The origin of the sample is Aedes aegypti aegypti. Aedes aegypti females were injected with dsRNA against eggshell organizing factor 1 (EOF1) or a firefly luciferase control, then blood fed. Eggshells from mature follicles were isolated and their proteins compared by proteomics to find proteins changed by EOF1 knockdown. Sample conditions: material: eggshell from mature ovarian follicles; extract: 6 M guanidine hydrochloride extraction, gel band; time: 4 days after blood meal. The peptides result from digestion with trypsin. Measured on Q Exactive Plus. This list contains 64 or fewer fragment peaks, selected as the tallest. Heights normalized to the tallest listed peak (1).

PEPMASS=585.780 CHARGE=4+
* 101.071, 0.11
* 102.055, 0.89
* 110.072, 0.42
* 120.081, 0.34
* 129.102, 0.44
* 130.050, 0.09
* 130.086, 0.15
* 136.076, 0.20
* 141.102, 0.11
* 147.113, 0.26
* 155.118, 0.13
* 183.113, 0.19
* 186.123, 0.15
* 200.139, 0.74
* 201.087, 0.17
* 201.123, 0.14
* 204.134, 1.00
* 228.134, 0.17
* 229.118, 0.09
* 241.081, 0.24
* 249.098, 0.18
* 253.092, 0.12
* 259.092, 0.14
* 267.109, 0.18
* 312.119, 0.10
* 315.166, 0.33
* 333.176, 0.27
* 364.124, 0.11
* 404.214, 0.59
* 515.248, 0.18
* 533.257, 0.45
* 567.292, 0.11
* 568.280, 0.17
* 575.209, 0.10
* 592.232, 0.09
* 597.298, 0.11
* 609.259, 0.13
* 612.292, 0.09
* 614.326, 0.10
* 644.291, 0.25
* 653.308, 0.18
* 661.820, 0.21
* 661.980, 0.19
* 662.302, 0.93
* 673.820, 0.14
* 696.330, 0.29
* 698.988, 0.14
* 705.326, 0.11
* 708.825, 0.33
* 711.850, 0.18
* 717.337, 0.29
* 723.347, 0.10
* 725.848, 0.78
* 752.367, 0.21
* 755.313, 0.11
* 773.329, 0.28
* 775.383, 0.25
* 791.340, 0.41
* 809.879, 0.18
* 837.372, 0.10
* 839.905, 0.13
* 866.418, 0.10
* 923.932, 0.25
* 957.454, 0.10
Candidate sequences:
- NLEHDLDSLREQVEEEAEGK (99%)
Modified residues: none
Theoretical neutral mass: 2339.0877 Da
Explained intensity: 81%
Precursor neutral mass: 2339.091 Da
Residues the ladder does not order: N1-L2, S8-R10
Ions assigned:
- Imm-Q, 101.07
- Imm-E, 102.06
- Imm-H, 110.07
- y1-H2O, 129.10
- y1-NH3, 130.09
- y1, 147.11
- int(SL-H2O), 183.11
- y2-H2O, 186.12
- a2, 200.14
- int(EA), 201.09
- int(SL), 201.12
- y2, 204.13
- b2, 228.13
- int(DL), 229.12
- int(EE-H2O), 241.08
- int(EH-H2O), 249.10
- int(HD), 253.09
- int(EE), 259.09
- int(EH), 267.11
- y3-H2O, 315.17
- y3, 333.18
- y4, 404.21
- y5-H2O, 515.25
- y5, 533.26
- b5-NH3, 592.23
- b10++, 597.30
- b5, 609.26
- y6-H2O, 644.29
- b11-NH3++, 653.31
- b11++, 661.82
- y17+++, 661.98
- y6, 662.30
- b6-NH3, 705.33
- b12-NH3++, 717.34
- b12++, 725.85
- y13++, 752.37
- y7-H2O, 773.33
- b13++, 775.38
- y7, 791.34
- y14++, 809.88
- b7, 837.37
- b14++, 839.91
- y15++, 866.42
- y16++, 923.93